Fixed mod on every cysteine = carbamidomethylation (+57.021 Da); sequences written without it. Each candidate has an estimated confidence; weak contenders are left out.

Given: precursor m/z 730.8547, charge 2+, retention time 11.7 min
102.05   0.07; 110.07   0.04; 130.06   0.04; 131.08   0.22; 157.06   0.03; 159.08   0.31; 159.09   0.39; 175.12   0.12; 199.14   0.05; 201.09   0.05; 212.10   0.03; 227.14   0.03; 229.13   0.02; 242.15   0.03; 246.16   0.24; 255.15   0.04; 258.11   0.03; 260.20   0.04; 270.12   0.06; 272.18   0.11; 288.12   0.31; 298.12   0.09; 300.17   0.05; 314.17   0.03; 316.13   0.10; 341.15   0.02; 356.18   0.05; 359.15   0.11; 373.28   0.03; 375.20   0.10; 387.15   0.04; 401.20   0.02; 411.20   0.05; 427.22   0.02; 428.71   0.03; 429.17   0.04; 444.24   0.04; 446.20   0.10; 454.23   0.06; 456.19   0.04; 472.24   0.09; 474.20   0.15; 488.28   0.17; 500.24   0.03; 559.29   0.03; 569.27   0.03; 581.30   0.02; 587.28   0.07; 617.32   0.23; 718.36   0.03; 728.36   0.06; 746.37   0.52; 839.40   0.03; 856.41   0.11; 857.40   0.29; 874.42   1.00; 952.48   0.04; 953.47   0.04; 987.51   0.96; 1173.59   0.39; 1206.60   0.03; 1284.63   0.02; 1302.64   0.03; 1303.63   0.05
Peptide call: SAEWLQEELEAR
ID confidence: confident
PTMs: none; Precursor error: +0.4 ppm; Measured neutral mass: 1459.695 Da; Order not shown by the fragments: S1-A2
Marked peaks:
102.05   0.07 immonium E; 110.07   0.04 none; 130.06   0.04 none; 131.08   0.22 a2; 157.06   0.03 none; 159.08   0.31 b2; 159.09   0.39 immonium W; 175.12   0.12 y1; 199.14   0.05 none; 201.09   0.05 internal-AE; 212.10   0.03 none; 227.14   0.03 none; 229.13   0.02 y2-NH3; 242.15   0.03 internal-LQ; 246.16   0.24 y2; 255.15   0.04 none; 258.11   0.03 internal-QE; 260.20   0.04 none; 270.12   0.06 none; 272.18   0.11 internal-WL-CO; 288.12   0.31 b3; 298.12   0.09 internal-EW-H2O; 300.17   0.05 internal-WL; 314.17   0.03 internal-LEA; 316.13   0.10 internal-EW; 341.15   0.02 none; 356.18   0.05 none; 359.15   0.11 none; 373.28   0.03 none; 375.20   0.10 y3; 387.15   0.04 internal-QEE; 401.20   0.02 none; 411.20   0.05 none; 427.22   0.02 none; 428.71   0.03 y7-H2O++; 429.17   0.04 none; 444.24   0.04 none; 446.20   0.10 a4; 454.23   0.06 none; 456.19   0.04 b4-H2O; 472.24   0.09 none; 474.20   0.15 b4; 488.28   0.17 y4; 500.24   0.03 internal-LQEE; 559.29   0.03 a5; 569.27   0.03 b5-H2O; 581.30   0.02 none; 587.28   0.07 b5; 617.32   0.23 y5; 718.36   0.03 none; 728.36   0.06 y6-H2O; 746.37   0.52 y6; 839.40   0.03 none; 856.41   0.11 y7-H2O; 857.40   0.29 y7-NH3; 874.42   1.00 y7; 952.48   0.04 none; 953.47   0.04 none; 987.51   0.96 y8; 1173.59   0.39 y9; 1206.60   0.03 none; 1284.63   0.02 y10-H2O; 1302.64   0.03 y10; 1303.63   0.05 y10 iso1

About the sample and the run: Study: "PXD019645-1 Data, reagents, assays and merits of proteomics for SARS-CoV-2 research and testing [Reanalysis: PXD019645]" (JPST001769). The enzyme used for digestion was trypsin. Mass spectrometer used: Orbitrap Fusion Lumos.